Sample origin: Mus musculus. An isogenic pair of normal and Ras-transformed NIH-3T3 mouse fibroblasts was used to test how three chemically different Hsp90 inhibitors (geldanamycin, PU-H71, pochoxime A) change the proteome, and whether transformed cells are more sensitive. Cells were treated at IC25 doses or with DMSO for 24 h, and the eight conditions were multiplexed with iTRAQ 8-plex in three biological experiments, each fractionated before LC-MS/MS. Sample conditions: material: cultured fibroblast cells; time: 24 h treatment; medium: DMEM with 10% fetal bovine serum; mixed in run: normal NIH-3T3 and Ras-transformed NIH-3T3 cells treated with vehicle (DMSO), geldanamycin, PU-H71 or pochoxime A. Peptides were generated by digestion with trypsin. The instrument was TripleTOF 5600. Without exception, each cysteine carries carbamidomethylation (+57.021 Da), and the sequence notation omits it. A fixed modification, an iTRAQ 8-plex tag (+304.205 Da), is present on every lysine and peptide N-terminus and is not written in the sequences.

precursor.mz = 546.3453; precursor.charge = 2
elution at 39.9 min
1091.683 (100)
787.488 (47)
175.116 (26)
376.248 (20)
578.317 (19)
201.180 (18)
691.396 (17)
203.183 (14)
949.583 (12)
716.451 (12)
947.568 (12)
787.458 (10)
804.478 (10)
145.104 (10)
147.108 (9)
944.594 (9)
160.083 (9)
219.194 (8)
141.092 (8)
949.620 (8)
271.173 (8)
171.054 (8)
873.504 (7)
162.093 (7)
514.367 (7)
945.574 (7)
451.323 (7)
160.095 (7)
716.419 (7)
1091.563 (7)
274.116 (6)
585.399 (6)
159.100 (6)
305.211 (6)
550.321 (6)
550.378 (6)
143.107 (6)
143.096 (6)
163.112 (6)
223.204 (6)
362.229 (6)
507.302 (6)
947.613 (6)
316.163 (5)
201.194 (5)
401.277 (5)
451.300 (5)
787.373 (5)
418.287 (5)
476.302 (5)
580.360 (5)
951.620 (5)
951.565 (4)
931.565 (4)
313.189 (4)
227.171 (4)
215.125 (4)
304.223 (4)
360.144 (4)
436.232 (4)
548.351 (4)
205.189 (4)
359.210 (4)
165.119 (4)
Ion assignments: y1 at 175.116 | y2-NH3 at 271.173 | whole tag at 305.211 | b1 at 376.248 | y3 at 401.277 | y4 at 514.367 | a3 at 550.321 | b3 at 578.317 | y5 at 585.399 | b4 at 691.396 | y6 at 716.451 | b5 at 804.478 | p at 1091.683
Ranking:
#1 AMAILLR (98%)
Modifications: only the fixed ones
Calculated monoisotopic mass: 1090.6839 Da
Mass error: -7.2 ppm
Bonds covered: 6 of 6
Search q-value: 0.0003
Protein match: Double-stranded RNA-specific adenosine deaminase (Adar, Q99MU3)
Location: 518-524
Order not shown by the fragments: none